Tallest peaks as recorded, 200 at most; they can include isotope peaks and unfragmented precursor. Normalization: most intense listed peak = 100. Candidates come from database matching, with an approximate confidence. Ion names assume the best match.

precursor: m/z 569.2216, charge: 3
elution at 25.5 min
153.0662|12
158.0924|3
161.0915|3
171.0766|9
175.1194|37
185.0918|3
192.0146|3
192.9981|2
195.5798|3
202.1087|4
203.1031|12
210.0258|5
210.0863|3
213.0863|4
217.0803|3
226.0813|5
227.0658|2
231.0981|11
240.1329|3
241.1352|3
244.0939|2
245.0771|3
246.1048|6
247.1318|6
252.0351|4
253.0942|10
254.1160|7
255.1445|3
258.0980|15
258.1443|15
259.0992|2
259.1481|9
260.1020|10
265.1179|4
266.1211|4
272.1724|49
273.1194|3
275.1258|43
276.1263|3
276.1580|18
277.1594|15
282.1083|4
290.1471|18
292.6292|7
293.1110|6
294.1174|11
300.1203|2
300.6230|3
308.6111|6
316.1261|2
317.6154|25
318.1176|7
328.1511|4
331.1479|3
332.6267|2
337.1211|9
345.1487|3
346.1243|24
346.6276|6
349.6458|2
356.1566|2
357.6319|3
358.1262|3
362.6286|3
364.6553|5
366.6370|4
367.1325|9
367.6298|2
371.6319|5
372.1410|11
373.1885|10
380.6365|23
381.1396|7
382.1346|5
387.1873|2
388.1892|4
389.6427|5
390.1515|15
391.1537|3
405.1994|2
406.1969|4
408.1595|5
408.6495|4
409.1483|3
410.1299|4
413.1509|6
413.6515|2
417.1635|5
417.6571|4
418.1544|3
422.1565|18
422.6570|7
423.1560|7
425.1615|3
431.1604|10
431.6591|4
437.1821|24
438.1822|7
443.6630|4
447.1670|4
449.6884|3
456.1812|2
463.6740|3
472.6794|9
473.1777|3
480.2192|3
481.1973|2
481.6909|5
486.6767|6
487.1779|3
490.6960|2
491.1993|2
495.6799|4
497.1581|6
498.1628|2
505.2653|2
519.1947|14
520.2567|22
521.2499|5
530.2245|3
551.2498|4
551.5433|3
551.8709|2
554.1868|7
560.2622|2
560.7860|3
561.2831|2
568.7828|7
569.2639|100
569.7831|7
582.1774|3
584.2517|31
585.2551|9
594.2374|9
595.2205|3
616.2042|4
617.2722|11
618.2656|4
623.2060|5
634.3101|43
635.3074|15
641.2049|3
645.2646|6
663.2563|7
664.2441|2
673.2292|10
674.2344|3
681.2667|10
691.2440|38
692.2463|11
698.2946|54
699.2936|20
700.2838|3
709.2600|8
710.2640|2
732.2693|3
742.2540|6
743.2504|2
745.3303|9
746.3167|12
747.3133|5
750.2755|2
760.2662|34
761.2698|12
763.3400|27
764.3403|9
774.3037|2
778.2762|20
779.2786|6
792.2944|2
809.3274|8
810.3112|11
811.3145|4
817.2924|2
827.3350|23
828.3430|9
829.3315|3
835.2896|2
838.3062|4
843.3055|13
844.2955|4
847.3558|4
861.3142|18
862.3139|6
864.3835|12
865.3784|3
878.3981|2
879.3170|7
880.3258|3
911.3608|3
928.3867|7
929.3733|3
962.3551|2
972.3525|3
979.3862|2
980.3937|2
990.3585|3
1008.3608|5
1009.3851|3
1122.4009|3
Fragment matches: 175.1194: y1, 290.1471: y2, 437.1821: y3, 584.2517: y4, 292.6292: y4(2+), 698.2946: y5, 827.3350: y6, 928.3867: y7, 594.2374: y10(2+), 275.1258: b2, 390.1515: b3, 195.5798: b3(2+), 519.1947: b4, 260.1020: b4(2+), 317.6154: b5(2+), 691.2440: b6, 346.1243: b6(2+), 778.2762: b7, 389.6427: b7(2+), 879.3170: b8, 1008.3608: b9, 1122.4009: b10, 158.0924: y1-NH3, 273.1194: y2-NH3, 210.0863: y3-H2O(2+), 520.2567: y4-CH4SO, 681.2667: y5-NH3, 763.3400: y6-CH4SO, 809.3274: y6-H2O, 810.3112: y6-NH3, 864.3835: y7-CH4SO, 911.3608: y7-NH3, 456.1812: y7-NH3(2+), 372.1410: b3-H2O, 308.6111: b5-H2O(2+), 673.2292: b6-H2O, 337.1211: b6-H2O(2+), 760.2662: b7-H2O, 380.6365: b7-H2O(2+), 861.3142: b8-H2O, 431.1604: b8-H2O(2+), 990.3585: b9-H2O, 495.6799: b9-H2O(2+), 247.1318: a2, 491.1993: a4, 203.1031: internal TE-CO, 213.0863: internal TE-H2O, 217.0803: internal DE-CO, 226.0813: internal EN-H2O, 227.0658: internal DE-H2O, 231.0981: internal TE, 244.0939: internal EN, 245.0771: internal DE, 253.0942: internal HD, 382.1346: internal HDE, 276.1263: b2+i, 318.1176: b5(2+)+i, 346.6276: b6(2+)+i, 381.1396: b7-H2O(2+)+i, 391.1537: b3+i, 431.6591: b8-H2O(2+)+i, 438.1822: y3+i, 585.2551: y4+i, 674.2344: b6-H2O+i, 692.2463: b6+i, 699.2936: y5+i, 761.2698: b7-H2O+i, 764.3403: y6-CH4SO+i, 779.2786: b7+i, 811.3145: y6-NH3+i, 828.3430: y6+i, 862.3139: b8-H2O+i, 880.3258: b8+i
Best hit: HHDEDGSTENFM(ox)DR
Probability correct: 99%
Alternative assignments: nothing close
Mods: oxidation on M12
Formula: C67H96N22O29S
Precursor mass error: -0.3 ppm
Backbone bonds with an ion: 12 of 13
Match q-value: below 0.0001
Neutral mass: 1704.643 Da
Residues whose order the peaks leave open: none

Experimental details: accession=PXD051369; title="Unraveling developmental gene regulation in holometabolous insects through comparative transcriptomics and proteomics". Organism of origin: Bombyx mori. Sample details: material: whole animal; time: pupa, day 3 post-pupation; stage: pupa. Proteolysis was carried out with trypsin. Precursors were fragmented using HCD; instrument: Orbitrap Exploris 480.